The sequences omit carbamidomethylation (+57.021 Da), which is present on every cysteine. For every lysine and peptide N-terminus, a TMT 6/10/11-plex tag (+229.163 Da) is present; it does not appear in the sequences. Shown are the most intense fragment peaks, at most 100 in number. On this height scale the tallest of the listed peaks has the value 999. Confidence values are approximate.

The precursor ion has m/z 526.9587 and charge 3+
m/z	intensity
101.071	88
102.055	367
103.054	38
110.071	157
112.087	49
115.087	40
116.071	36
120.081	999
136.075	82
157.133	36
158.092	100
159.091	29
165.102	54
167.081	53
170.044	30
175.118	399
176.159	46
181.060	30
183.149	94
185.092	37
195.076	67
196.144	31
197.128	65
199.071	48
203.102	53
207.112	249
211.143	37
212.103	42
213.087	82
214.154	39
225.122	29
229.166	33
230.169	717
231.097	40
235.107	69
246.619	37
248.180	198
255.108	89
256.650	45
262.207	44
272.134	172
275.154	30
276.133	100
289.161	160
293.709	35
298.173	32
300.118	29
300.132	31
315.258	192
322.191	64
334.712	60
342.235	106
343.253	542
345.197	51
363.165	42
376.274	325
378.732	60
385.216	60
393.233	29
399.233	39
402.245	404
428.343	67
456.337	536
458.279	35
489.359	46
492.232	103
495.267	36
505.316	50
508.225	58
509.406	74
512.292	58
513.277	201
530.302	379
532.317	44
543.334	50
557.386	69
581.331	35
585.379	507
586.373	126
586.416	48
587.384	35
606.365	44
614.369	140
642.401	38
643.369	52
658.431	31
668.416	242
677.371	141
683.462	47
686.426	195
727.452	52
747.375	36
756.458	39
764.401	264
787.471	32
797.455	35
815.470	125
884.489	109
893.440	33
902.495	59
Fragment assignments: 175.118 y1; 289.161 y2; 402.245 y3; 530.302 y4; 677.371 y5; 764.401 y6; 893.440 y7; 343.253 b1; 456.337 b2; 585.379 b3; 686.426 b4; 815.470 b5; 902.495 b6; 158.092 y1-NH3; 272.134 y2-NH3; 385.216 y3-NH3; 512.292 y4-H2O; 513.277 y4-NH3; 747.375 y6-NH3; 668.416 b4-H2O; 797.455 b5-H2O; 884.489 b6-H2O; 315.258 a1; 428.343 a2; 557.386 a3; 658.431 a4; 787.471 a5; 203.102 internal ET-CO; 207.112 internal SF-CO; 213.087 internal ET-H2O; 231.097 internal ET; 235.107 internal SF; 276.133 internal FQ; 363.165 internal SFQ; 101.071 imm Q; 102.055 imm E; 112.087 imm R-NH3; 120.081 imm F; 230.169 cleaved tag
Ranking:
#1 LLETESFQLNR (0.99)
Mods: only the fixed ones | Chemical formula: C67[13C]4H116N17[15N]O22 | Matched intensity: 69% | Bond coverage: 10 of 10 | Precursor neutral mass: 1577.854 Da

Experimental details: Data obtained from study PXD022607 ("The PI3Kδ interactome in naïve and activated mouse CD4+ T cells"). Sample species: Mus musculus. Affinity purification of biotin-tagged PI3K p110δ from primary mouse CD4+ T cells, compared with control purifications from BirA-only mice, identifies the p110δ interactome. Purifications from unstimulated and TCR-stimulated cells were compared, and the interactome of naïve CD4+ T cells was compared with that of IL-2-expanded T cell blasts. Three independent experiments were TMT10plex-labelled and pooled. Streptavidin pull-down of p110δ-AviTag or control from lysates; in-gel trypsin digestion; TMT10plex labelling; high-pH reversed-phase fractionation; nLC-MS/MS on Q Exactive Plus with HCD. Recorded for this sample: material: CD4+ T cell blasts; extract: streptavidin affinity purification; mixed: p110δ-AviTag vs control pull-down, unstimulated vs TCR-stimulated. The sample was digested using trypsin. Fragmentation by HCD; spectra measured on Q Exactive Plus.